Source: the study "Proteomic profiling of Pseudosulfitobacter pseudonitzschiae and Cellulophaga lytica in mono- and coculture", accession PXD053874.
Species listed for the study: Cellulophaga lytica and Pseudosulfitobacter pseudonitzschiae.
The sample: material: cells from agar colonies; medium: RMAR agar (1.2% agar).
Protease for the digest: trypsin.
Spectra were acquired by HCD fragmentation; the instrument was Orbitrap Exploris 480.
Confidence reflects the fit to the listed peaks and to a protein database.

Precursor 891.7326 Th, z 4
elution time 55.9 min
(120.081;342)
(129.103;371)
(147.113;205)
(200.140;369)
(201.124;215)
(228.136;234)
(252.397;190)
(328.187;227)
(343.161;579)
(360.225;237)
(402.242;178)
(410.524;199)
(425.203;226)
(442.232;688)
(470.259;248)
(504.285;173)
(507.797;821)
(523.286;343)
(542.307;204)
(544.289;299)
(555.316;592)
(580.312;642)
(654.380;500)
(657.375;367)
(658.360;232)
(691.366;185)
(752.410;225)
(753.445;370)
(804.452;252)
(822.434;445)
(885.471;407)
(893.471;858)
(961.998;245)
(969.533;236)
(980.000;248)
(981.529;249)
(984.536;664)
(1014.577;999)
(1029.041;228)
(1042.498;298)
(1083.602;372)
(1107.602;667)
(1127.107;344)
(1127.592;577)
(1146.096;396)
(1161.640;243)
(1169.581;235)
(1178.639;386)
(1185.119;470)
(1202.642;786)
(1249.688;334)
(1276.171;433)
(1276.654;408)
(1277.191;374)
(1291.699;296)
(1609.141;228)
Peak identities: 147.11 = y1, 425.20 = y3, 1042.50 = y8, 1029.04 = y17++, 1127.11 = y19++, 200.14 = b2, 544.29 = b5, 657.38 = b6, 885.47 = b9, 984.54 = b10, 1083.60 = b11, 542.31 = b11++, 129.10 = y1-H2O, 328.19 = internal-VID, 343.16 = internal-NID, 504.29 = internal-FVKE, 120.08 = imm. F
Call: KAMNVIGNGVVIDPVVFVKELEGLDQFNIDYK - 90%
Elemental formula: C163H259N39O48S
Monoisotopic mass: 3562.8745 Da
Share of listed intensity explained: 27%
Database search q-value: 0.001